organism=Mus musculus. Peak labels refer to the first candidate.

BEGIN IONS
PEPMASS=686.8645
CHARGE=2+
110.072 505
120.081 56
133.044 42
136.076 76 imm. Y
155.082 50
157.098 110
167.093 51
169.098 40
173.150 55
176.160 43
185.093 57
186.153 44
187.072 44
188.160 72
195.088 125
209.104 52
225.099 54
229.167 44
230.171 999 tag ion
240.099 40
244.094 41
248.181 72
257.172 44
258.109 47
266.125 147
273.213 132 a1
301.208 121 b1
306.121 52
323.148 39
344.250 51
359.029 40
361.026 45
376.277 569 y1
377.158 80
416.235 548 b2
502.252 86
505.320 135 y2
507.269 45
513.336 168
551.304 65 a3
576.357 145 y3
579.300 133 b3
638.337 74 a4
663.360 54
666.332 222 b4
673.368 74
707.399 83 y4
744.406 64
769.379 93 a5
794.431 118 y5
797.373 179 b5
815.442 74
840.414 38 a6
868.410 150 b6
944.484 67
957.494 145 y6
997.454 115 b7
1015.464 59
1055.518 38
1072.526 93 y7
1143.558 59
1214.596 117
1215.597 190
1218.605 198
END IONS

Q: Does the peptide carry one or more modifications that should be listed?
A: Yes, as follows: a TMT 6/10/11-plex tag on the N-terminus, deamidation on N2 and a TMT 6/10/11-plex tag on K8.

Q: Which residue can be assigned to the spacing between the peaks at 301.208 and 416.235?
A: Difference 115.027, in line with asparagine (N) with deamidation (residue mass 115.027).

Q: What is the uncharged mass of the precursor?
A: It is 1371.714 Da, since (m/z − 1.00728) × 2 gives that value.

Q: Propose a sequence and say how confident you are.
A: (tmt)-AN(deam)YSMAEK(tmt)
Confidence in the match: very strong, 99%
Next best: n/a

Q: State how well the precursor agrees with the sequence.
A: Error +2.5 ppm vs. calculated m/z 686.8628.

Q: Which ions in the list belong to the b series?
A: b1, b2, b3, b4, b5, b6 and b7.

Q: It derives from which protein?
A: Leishmanolysin-like peptidase (Lmln, Q8BMN4), residues 404 to 411.

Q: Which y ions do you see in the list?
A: y1, y2, y3, y4, y5, y6 and y7.